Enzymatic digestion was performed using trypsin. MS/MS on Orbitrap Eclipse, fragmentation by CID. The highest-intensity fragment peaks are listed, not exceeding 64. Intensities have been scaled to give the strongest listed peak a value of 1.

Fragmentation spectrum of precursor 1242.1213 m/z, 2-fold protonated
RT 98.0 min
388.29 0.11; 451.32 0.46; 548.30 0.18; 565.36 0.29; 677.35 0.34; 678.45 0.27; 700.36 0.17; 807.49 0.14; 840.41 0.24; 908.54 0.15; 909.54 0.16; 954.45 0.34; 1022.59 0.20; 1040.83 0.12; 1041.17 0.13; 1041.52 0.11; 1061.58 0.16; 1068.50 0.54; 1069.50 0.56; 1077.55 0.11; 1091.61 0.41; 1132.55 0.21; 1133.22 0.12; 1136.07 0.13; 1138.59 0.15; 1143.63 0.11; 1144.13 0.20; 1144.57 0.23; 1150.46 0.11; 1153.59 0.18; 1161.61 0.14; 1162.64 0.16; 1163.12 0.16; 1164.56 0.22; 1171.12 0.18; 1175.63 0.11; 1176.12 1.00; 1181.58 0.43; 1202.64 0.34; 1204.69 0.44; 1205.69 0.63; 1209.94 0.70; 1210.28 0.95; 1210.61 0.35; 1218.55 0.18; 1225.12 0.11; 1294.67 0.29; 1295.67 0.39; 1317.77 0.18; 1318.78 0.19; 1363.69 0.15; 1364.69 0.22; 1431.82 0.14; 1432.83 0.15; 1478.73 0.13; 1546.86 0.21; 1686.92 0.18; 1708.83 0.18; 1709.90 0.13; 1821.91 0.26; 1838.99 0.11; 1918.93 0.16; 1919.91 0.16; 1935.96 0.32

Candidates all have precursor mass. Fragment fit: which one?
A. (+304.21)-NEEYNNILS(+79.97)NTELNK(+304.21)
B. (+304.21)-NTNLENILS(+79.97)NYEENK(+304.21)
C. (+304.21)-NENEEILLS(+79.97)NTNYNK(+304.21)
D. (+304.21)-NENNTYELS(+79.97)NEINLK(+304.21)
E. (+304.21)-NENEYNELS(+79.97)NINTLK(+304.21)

Selected: A, (+304.21)-NEEYNNILS(+79.97)NTELNK(+304.21).

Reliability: confident
Fragment ions: 451.32 is y1; 565.36 is y2; 678.45 is y3; 807.49 is y4; 908.54 is y5; 1022.59 is y6; 1935.96 is y13; 548.30 is b2; 677.35 is b3; 840.41 is b4; 954.45 is b5; 1068.50 is b6; 1181.58 is b7; 1294.67 is b8; 1091.61 is y7-H3PO4; 1204.69 is y8-H3PO4; 1317.77 is y9-H3PO4; 1431.82 is y10-H3PO4; 1918.93 is y13-NH3; 1164.56 is b7-NH3; 1363.69 is b9-H3PO4; 1153.59 is a7; 909.54 is y5 iso1; 1069.50 is b6 iso1; 1205.69 is y8-H3PO4 iso1; 1295.67 is b8 iso1; 1318.78 is y9-H3PO4 iso1; 1364.69 is b9-H3PO4 iso1; 1432.83 is y10-H3PO4 iso1